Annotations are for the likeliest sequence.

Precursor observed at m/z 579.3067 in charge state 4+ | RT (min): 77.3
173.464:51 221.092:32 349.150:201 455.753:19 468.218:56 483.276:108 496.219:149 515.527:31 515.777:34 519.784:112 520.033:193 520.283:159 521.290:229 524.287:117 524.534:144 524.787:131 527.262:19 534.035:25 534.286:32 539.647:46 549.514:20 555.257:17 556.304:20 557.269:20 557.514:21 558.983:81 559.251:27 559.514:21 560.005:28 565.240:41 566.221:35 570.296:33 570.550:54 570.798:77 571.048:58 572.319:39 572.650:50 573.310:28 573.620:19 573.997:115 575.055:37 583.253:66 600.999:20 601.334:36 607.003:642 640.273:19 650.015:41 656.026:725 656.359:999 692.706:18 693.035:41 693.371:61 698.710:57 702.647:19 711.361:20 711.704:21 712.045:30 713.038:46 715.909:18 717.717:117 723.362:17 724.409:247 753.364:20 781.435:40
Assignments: 724.409 (y14++), 483.276 (y14+++), 781.435 (y15++ +N), 521.290 (y15+++), 558.983 (y16+++ +L), 607.003 (y18+++ +SG), 656.026 (y19+++ +F), 698.710 (y20+++ +Q), 524.287 (y20++++), 717.717 (y21+++ +G), 221.092 (b2 +YG), 349.150 (b3 +Q), 496.219 (b4 +F), 583.253 (b5 +S), 640.273 (b6 +G), 565.240 (b5-H2O), 566.221 (b5-NH3), 555.257 (a5), 575.055 (parent-NH3++++), 524.534 (y20++++ isotope), 524.787 (y20++++ 2nd isotope), 656.359 (y19+++ isotope)
Proposed peptides: {"YGQFSGLNPGGRPITPPRNSAK": 0.90}
Theoretical neutral mass: 2313.1978 Da
Mass error: -0.1 ppm
Cleavages seen: 8 of 21
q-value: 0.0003
Protein: Serine/threonine-protein phosphatase PP1-alpha catalytic subunit (Ppp1ca, P62137)
Organism: Mus musculus
Precursor neutral mass: 2313.198 Da
Residues whose order the peaks leave open: P9-K22

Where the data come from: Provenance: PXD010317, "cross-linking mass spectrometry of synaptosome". The sample was obtained from Mus musculus. Cross-linking mass spectrometry with the MS-cleavable cross-linker DSSO was used to map protein-protein interactions and complex architecture in synaptosome and microsome fractions from mouse hippocampus and cerebellum. Each preparation was fractionated by strong cation exchange and the later, higher-charged fractions were analysed by LC-MS. Sample details: run type: fraction series; strain: C57BL/6; material: hippocampus; extract: synaptosome fraction; treatment: DSSO cross-linking; fraction: SCX fraction 19. Enzyme: trypsin. Acquired on LTQ Orbitrap Elite with CID.